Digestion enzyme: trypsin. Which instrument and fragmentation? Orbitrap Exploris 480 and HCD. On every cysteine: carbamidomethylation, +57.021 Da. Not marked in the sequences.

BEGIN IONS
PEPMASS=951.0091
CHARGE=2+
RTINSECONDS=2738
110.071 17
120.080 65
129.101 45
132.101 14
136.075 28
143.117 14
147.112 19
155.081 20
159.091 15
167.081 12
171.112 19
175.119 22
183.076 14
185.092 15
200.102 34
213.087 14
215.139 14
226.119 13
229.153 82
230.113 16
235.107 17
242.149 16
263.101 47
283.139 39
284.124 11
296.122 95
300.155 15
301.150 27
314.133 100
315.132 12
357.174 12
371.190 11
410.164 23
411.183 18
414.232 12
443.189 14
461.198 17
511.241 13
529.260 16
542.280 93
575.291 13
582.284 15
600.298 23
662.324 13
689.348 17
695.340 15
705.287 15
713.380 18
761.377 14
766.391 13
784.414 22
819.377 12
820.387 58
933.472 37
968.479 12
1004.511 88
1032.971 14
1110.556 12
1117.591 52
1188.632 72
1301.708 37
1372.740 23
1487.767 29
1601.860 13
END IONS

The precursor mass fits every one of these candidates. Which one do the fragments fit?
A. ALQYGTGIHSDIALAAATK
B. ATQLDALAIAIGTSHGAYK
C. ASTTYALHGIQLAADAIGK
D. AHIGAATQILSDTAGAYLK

B (ATQLDALAIAIGTSHGAYK).

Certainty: 0.99
Ions assigned: 110.071 = immonium H | 129.101 = y1-H2O+ | 136.075 = immonium Y | 143.117 = int IG-CO | 147.112 = y1+ | 155.081 = b2-H2O+ | 171.112 = int IG | 230.113 = int TQ | 235.107 = int AY | 242.149 = int QL | 283.139 = b3-H2O+ | 284.124 = b3-NH3+ | 300.155 = int LDA | 301.150 = b3+ | 357.174 = int QLD | 371.190 = int DALA | 414.232 = b4+ | 529.260 = b5+ | 575.291 = y5+ | 582.284 = b6-H2O+ | 600.298 = b6+ | 662.324 = y6+ | 713.380 = b7+ | 784.414 = b8+ | 820.387 = y8+ | 933.472 = y9+ | 1004.511 = y10+ | 1117.591 = y11+ | 1188.632 = y12+ | 1301.708 = y13+ | 1372.740 = y14+ | 1487.767 = y15+